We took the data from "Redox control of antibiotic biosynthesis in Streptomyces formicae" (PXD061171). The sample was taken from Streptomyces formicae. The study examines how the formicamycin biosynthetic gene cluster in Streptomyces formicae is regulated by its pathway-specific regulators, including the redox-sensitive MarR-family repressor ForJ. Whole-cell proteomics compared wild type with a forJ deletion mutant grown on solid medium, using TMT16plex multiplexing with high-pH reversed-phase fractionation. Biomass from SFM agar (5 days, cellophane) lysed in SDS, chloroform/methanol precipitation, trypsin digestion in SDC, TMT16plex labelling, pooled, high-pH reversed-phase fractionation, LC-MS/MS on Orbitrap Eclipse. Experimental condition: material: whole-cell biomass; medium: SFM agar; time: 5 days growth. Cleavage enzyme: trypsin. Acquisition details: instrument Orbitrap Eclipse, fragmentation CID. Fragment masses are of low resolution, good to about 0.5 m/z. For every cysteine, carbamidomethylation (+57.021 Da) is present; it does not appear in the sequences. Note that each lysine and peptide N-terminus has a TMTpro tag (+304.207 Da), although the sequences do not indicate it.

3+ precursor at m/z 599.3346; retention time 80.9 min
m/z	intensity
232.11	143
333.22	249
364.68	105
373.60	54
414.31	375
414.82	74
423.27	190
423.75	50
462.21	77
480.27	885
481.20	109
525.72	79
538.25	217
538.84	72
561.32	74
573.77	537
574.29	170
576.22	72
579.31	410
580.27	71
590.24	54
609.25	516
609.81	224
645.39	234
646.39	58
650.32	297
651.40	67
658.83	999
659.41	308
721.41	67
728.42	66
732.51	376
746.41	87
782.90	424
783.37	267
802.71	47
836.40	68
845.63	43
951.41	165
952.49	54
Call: LGAVTVDDAAVFTGR (confident)
Modifications: only the fixed ones
Molecular formula: C73[13C]7H131N19[15N]2O25
Precursor mass error: +1.1 ppm
Backbone bonds with an ion: 10 of 14
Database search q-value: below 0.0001
Source protein: Oxidoreductase (KY5_6929, A0A291QK96)
Residues: 259-273
Protein's organism: Streptomyces formicae
Measured neutral mass: 1794.982 Da
Peaks accounted for: y2 232.11; y3 333.22; y4 480.27; y5 579.31; y6 650.32; y7 721.41; y8 836.40; y9 951.41; y10++ 525.72; y11++ 576.22; b4 645.39; b5 746.41; b6 845.63; b6++ 423.27; b8++ 538.25; b9++ 573.77; b10++ 609.25; b11++ 658.83; b12++ 732.51; b13++ 782.90; y4-H2O 462.21; y5-H2O 561.32; b5-H2O 728.42; y4 13C 481.20; y5 13C 580.27; b4 13C 646.39; y6 13C 651.40; y9 13C 952.49